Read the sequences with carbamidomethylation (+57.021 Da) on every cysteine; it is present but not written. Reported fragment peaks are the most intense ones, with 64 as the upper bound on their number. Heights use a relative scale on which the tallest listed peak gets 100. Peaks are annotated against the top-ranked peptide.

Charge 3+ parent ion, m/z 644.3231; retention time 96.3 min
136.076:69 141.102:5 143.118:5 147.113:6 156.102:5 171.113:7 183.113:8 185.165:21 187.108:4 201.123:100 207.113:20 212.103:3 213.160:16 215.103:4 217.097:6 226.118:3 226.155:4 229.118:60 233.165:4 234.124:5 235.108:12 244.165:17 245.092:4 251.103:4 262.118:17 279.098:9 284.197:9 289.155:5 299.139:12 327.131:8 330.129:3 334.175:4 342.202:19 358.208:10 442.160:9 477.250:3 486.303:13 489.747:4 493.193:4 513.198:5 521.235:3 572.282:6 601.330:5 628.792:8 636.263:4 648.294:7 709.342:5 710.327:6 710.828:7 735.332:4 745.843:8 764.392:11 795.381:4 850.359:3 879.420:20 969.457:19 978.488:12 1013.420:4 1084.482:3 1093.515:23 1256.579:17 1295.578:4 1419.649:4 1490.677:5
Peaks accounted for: 136.08 imm. Y, 143.12 int(VA-CO), 147.11 y(1), 171.11 int(VA), 185.17 int(LV-CO), 187.11 int(DV-CO), 201.12 a(2), 207.11 int(AY-CO), 212.10 int(NP), 213.16 int(LV), 215.10 int(DV), 226.16 y(2)-H2O, 229.12 b(2), 235.11 int(AY), 244.17 y(2), 251.10 int(YD-CO), 279.10 int(YD), 284.20 int(LVA), 330.13 int(DVD), 334.18 int(VAY), 342.20 b(3), 358.21 y(3), 442.16 int(YYD), 486.30 y(4), 489.75 y(8)^2+, 493.19 int(YDVD), 513.20 int(AYYD), 521.24 int(YDKN), 601.33 y(5), 628.79 y(10)^2+, 710.33 y(11)^2+, 710.83 y(11)^2+ isotope, 745.84 y(12)^2+, 764.39 y(6), 795.38 y(13)^2+, 879.42 y(7), 978.49 y(8), 1093.52 y(9), 1256.58 y(10), 1419.65 y(11), 1490.68 y(12)
Proposed peptide: DLLVAYYDVDYDKNPK (prob. 90%)
Modified residues: none; Error: +5.9 ppm; Share of listed intensity explained: 80%; Residues the ladder does not order: D1-L2

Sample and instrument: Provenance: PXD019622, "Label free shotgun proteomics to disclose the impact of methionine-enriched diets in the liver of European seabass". Source organism: Dicentrarchus labrax. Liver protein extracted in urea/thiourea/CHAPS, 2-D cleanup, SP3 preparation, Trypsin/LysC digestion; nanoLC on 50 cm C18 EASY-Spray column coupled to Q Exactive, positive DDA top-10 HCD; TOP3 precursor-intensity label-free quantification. Recorded for this sample: material: liver; time: 85 days of feeding. Protein digestion was performed with trypsin. Note that the instrument was Q Exactive.